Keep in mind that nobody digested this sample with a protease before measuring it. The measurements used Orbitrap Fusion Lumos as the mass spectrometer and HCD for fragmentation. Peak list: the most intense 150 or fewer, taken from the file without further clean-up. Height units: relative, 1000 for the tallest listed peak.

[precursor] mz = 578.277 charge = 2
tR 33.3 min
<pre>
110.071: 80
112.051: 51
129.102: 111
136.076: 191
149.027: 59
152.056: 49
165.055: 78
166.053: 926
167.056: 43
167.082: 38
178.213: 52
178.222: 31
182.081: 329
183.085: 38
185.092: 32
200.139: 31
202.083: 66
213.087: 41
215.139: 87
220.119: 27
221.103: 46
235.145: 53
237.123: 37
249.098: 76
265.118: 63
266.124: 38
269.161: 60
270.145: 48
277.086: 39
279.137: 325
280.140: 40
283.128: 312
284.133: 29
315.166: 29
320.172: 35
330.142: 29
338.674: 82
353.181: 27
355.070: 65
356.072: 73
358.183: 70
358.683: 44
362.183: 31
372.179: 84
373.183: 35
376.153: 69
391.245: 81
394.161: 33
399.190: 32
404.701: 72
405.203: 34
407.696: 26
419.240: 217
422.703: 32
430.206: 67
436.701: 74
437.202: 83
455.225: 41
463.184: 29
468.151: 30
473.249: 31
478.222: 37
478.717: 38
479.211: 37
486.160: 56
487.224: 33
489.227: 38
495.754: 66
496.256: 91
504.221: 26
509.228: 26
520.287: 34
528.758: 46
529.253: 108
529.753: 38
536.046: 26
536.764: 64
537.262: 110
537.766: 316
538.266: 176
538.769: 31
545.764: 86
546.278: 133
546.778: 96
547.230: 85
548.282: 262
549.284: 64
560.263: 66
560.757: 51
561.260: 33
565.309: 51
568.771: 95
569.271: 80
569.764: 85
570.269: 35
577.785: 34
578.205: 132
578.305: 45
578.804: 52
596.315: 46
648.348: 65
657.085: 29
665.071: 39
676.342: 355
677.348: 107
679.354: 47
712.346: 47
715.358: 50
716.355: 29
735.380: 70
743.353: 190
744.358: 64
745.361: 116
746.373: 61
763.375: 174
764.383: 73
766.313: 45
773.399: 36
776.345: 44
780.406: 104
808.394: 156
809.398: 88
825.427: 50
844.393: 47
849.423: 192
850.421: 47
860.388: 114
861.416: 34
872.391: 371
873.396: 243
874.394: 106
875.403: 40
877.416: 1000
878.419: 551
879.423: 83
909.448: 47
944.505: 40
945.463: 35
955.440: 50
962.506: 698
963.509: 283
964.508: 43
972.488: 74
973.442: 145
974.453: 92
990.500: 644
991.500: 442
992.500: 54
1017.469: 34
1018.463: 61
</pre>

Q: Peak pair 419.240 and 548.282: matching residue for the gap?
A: The distance between the peaks is 129.042, which fits the residue mass of glutamate (E), 129.043.

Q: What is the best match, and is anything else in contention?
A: RYVEQSNLM[Oxidation]
Estimated confidence: 0.99

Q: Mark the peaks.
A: 136.076 = imm Y | 166.053 = y1 | 167.056 = y1+i | 202.083 = internal SN | 215.139 = y2-64 | 279.137 = y2 | 280.140 = y2+i | 315.166 = internal SNL | 320.172 = b2 | 330.142 = internal QSN | 338.674 = b5^2 | 376.153 = y3-17 | 391.245 = a3 | 419.240 = b3 | 430.206 = b7-18^2 | 463.184 = y4-17 | 495.754 = b8^2 | 520.287 = a4 | 546.278 = prec-64^2 | 546.778 = prec-64^2+i | 548.282 = b4 | 549.284 = b4+i | 569.764 = prec-17^2 | 570.269 = prec-17^2+i | 648.348 = a5 | 676.342 = b5 | 677.348 = b5+i | 735.380 = a6 | 745.361 = b6-18 | 763.375 = b6 | 764.383 = b6+i | 849.423 = a7 | 850.421 = a7+i | 860.388 = b7-17 | 877.416 = b7 | 878.419 = b7+i | 879.423 = b7+2i | 962.506 = a8 | 963.509 = a8+i | 964.508 = a8+2i | 972.488 = b8-18 | 990.500 = b8 | 991.500 = b8+i | 992.500 = b8+2i
Probably co-isolated: M[Oxidation]ENRPVETY/2 at m/z 577.76, with 182.081 = y1 | 277.086 = b2 | 283.128 = y2 | 547.230 = b4 | 743.353 = b6 | 872.391 = b7 | 973.442 = b8